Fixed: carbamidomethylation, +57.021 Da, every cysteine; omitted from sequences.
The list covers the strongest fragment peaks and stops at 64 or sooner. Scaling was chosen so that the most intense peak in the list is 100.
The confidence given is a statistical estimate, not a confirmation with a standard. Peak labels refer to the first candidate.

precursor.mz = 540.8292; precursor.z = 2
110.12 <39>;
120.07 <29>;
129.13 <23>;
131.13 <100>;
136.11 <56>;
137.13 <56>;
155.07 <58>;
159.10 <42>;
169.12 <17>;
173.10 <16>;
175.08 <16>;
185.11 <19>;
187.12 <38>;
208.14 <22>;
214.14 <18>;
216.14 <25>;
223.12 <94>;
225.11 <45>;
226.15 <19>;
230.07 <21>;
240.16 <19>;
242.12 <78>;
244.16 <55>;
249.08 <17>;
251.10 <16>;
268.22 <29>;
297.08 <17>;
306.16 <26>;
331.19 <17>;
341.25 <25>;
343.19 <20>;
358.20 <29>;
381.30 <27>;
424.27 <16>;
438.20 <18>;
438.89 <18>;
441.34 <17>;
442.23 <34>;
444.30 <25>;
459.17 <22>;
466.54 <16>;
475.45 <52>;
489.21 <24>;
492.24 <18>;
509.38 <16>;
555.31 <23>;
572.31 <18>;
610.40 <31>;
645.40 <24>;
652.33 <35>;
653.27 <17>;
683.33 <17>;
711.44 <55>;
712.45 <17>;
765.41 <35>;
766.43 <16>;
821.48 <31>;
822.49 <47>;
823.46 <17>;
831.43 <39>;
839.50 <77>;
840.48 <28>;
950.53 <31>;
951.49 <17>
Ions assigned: y1 at 155.07; a2 at 214.14; b2-NH3 at 225.11; b2 at 242.12; y2 at 268.22; y3 at 381.30; y4 at 509.38; b5-NH3 at 555.31; b5 at 572.31; y5 at 610.40; b6-NH3 at 683.33; y6 at 711.44; y6 13C at 712.45; y7 at 839.50; y7 13C at 840.48
Candidate sequences:
1. LQQTTQLIK[Label:13C(6)15N(2)] - high, 99%
Modified residues: a heavy SILAC label on K9
Elemental formula: C41[13C]6H85N11[15N]2O15
Intensity explained: 27%
Species: Homo sapiens
Measured neutral mass: 1079.644 Da
Order not shown by the fragments: L1-Q2

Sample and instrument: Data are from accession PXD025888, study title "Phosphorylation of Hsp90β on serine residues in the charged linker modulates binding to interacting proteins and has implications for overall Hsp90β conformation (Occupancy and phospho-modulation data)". The sample was prepared from Homo sapiens. The mass spectrometer was Orbitrap Fusion. Fragment masses are of low resolution, good to about 0.5 m/z.